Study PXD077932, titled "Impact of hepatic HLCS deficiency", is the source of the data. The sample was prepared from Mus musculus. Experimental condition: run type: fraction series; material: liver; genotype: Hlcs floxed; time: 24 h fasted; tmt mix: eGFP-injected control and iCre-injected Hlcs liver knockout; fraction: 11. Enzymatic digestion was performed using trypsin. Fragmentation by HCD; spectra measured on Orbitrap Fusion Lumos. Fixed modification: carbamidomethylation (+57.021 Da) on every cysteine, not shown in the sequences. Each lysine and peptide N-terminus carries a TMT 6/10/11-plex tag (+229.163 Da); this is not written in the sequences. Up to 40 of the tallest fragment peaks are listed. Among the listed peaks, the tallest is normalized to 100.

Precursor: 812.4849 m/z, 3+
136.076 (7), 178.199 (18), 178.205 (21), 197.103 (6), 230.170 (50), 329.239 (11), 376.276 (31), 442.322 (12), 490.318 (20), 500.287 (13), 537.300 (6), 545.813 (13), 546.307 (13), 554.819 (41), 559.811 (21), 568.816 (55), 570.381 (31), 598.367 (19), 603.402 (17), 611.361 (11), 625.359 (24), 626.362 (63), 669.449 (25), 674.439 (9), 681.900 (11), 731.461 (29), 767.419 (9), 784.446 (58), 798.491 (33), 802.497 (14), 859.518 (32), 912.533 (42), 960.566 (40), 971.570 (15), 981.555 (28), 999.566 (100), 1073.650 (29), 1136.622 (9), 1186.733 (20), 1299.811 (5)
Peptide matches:
#1 VIQVENSHIILTGAGALNK (almost certain)
Intensity explained: 71%
Backbone bonds with an ion: 18 of 18
From protein: Acetyl-CoA carboxylase 2 (Acacb, E9Q4Z2)
Residues: 1939-1957
Species: Mus musculus
Precursor neutral mass: 2434.433 Da
What each peak is:
136.076 7 n/a
178.199 18 n/a
178.205 21 n/a
197.103 6 n/a
230.170 50 whole tag
329.239 11 b1
376.276 31 y1
442.322 12 b2
490.318 20 y2
500.287 13 n/a
537.300 6 n/a
545.813 13 n/a
546.307 13 n/a
554.819 41 n/a
559.811 21 b8-H2O++
568.816 55 b8++
570.381 31 b3
598.367 19 n/a
603.402 17 y3
611.361 11 n/a
625.359 24 b9++
626.362 63 n/a
669.449 25 b4
674.439 9 y4
681.900 11 b10++
731.461 29 y5
767.419 9 n/a
784.446 58 n/a
798.491 33 b5
802.497 14 y6
859.518 32 y7
912.533 42 b6
960.566 40 y8
971.570 15 a7
981.555 28 b7-H2O
999.566 100 b7
1073.650 29 y9
1136.622 9 b8
1186.733 20 y10
1299.811 5 y11